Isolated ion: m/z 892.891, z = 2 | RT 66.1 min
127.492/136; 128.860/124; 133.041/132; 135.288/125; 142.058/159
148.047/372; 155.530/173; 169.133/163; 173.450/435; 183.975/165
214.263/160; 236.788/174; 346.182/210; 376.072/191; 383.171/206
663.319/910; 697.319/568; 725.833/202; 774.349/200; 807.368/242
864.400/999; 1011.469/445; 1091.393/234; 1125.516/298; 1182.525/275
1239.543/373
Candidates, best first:
* GYGGGPGGGNFGGSPGYGGGR (confidence 0.99)
Formula: C76H105N25O26
Calculated monoisotopic mass: 1783.7663 Da
Explained intensity: 62%
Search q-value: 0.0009
Neutral mass: 1783.767 Da
Peptide ends: one end was not made by the enzyme
Residues whose order the peaks leave open: G1-G4, P6-G7, G13-S14, P15-Y17, G18-R21
What each peak is: 346.182 (y4), 663.319 (y7 +PGY), 807.368 (y9 +GS), 864.400 (y10 +G), 1011.469 (y11 +F), 1125.516 (y12 +N), 1182.525 (y13 +G), 1239.543 (y14 +G), 697.319 (y16 2+ +PG), 725.833 (y17 2+ +G), 774.349 (y19-NH3 2+)

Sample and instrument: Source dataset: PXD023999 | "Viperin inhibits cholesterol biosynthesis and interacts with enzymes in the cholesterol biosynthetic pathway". The sample was obtained from Homo sapiens. Experimental condition: strain: HEK293T; material: cells; genotype: 3x-FLAG empty vector; treatment: anti-FLAG pull-down; extract: anti-FLAG immunoprecipitation. Digestion: trypsin. Instrument: Orbitrap Fusion, HCD.